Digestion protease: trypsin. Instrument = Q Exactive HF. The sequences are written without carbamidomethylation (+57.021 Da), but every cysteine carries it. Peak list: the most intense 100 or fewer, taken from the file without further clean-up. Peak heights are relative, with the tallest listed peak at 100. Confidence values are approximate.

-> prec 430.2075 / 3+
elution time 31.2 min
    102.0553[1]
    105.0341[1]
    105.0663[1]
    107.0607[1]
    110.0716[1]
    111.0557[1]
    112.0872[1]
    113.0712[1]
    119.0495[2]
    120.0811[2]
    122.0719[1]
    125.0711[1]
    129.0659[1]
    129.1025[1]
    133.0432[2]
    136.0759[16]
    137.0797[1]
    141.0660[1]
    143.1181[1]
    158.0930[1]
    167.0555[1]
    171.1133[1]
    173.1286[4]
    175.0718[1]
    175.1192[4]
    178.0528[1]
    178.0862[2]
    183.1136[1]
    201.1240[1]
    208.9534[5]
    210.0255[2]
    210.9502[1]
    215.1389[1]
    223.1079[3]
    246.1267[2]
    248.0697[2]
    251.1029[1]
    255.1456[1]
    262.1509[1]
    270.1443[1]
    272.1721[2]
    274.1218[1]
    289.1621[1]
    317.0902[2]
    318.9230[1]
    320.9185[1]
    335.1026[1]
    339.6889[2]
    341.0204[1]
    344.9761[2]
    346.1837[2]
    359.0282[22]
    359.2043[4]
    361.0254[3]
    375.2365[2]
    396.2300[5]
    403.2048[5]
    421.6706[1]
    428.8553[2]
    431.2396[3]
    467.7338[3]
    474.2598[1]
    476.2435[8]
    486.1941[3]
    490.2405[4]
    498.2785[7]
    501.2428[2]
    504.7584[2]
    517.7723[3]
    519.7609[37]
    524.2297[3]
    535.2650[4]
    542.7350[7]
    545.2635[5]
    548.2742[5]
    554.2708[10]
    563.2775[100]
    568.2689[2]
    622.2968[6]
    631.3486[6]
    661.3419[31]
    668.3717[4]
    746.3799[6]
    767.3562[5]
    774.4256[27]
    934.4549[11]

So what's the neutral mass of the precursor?
1287.601 Da = 3 × (m/z − 1.00728).

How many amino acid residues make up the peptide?
10 residues long.

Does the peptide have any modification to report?
No modification to report.

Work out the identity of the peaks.
175.1192 -> y1 +R; 272.1721 -> y2 +P; 359.2043 -> y3 +S; 339.6889 -> y5 2+ +YR; 396.2300 -> y6 2+ +L; 476.2435 -> y7 2+ +C; 519.7609 -> y8 2+ +S; 563.2775 -> y9 2+ +S; 251.1029 -> b2 +YS; 158.0930 -> y1-NH3; 255.1456 -> y2-NH3; 498.2785 -> y4-NH3; 661.3419 -> y5-NH3; 774.4256 -> y6-NH3; 934.4549 -> y7-NH3; 467.7338 -> y7-NH3 2+; 554.2708 -> y9-H2O 2+; 223.1079 -> a2; 175.0718 -> SS internal; 246.1267 -> CL-CO internal; 248.0697 -> SC internal; 274.1218 -> CL internal; 317.0902 -> SSC-H2O internal; 335.1026 -> SSC internal; 112.0872 -> immonium R-NH3; 133.0432 -> immonium C(cam); 136.0759 -> immonium Y; 137.0797 -> immonium Y 13C

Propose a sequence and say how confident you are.
YSSCLYRSPR (prob. 0.99)